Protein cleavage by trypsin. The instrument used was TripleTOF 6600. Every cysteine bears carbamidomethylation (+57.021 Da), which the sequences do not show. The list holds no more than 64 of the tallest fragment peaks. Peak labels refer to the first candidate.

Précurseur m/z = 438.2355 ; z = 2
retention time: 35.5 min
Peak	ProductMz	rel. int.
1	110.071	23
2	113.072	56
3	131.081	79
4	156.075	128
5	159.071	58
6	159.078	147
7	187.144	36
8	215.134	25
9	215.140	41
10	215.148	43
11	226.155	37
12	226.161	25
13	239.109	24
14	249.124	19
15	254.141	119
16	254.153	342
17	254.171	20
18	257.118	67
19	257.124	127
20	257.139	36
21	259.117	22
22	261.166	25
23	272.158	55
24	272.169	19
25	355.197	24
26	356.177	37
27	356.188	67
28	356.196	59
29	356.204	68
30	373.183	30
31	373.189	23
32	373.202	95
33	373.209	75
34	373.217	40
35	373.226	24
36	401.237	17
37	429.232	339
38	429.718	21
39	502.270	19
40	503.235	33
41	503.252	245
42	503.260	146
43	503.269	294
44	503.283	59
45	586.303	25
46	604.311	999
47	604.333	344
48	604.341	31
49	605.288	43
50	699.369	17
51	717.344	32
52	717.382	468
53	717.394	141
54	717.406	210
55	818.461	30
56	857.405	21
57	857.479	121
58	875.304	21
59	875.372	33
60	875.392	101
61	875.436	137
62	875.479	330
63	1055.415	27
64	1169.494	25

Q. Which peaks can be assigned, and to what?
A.
mz,ion
110.071,immonium H
131.081,a2
156.075,y1
159.078,b2
187.144,TI-CO internal
215.140,TI internal
249.124,TF internal
254.153,b3-H2O
257.124,y2
272.158,b3
355.197,b4-H2O
356.196,y3
373.209,b4
429.232,prec-H2O^2
429.718,prec-NH3^2
502.270,b5-H2O
503.260,y4
586.303,y5-H2O
604.311,y5
699.369,y6-H2O
717.394,y6

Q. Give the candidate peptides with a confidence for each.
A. GTITFVTH [0.99]

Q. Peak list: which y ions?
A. y1, y2, y3, y4, y5 and y6.

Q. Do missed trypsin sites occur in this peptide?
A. No missed sites.

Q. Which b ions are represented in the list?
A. b2, b3 and b4.